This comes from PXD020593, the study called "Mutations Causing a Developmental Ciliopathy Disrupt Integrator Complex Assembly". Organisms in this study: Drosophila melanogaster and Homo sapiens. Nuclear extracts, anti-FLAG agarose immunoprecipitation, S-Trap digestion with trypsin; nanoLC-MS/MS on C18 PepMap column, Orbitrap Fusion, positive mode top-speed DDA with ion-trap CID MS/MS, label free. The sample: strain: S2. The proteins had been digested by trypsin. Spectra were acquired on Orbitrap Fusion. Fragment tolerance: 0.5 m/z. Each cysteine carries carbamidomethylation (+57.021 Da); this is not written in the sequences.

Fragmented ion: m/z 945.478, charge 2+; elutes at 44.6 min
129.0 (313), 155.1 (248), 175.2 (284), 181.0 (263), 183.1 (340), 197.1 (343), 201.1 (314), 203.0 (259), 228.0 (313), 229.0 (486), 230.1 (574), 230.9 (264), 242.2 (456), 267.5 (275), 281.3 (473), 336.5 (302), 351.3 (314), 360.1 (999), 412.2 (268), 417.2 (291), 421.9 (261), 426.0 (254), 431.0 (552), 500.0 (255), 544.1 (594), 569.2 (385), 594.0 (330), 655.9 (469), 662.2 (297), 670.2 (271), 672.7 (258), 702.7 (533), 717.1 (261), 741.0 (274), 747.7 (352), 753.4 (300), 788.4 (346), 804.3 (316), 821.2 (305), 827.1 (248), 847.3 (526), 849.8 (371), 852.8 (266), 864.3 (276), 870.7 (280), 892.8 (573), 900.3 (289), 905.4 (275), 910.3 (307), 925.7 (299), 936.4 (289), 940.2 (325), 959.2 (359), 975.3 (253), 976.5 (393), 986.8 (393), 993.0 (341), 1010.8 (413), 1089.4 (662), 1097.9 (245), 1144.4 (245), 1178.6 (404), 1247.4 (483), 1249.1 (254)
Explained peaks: y1 +R 175.2; y6 847.3; y8 +LE 1089.4; y10 +SA 1247.4; b2 +DL 229.0; b3 +M 360.1; b4 +A 431.0; b5 +I 544.1; a2 201.1; prec-H2O^2 936.4
Candidate peptides:
1) DLMAIVSALEYNTFFR, probability 0.99
Modified residues: none
Formula: C87H132N20O25S
Monoisotopic mass: 1888.9393 Da
Matched intensity: 23%
Bond coverage: 8 of 15
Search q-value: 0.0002
Residues whose order the peaks leave open: D1-L2, S7-A8, L9-E10, Y11-F15